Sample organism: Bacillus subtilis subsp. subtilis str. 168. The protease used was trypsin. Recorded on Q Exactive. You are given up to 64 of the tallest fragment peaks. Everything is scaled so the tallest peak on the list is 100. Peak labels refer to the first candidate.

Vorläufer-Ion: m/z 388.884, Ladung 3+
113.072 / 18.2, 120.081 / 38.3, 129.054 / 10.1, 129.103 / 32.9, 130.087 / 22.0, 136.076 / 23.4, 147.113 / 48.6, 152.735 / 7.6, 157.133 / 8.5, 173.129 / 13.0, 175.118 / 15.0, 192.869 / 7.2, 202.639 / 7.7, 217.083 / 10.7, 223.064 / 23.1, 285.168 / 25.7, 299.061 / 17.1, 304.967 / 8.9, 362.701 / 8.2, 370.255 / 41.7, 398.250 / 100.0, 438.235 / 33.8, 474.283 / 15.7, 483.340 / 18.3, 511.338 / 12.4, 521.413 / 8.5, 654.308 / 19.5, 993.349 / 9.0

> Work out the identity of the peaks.
Imm-F (120.081), y1-H2O (129.103), y1-NH3 (130.087), y1 (147.113), SE internal (217.083), b3 (285.168), a4 (370.255), b4 (398.250), y4 (438.235), a5 (483.340), b5 (511.338), y6 (654.308)

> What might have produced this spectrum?
RGALLSESGFK
Posterior probability: 99%
Close rivals: n/a

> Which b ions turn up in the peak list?
b3, b4 and b5.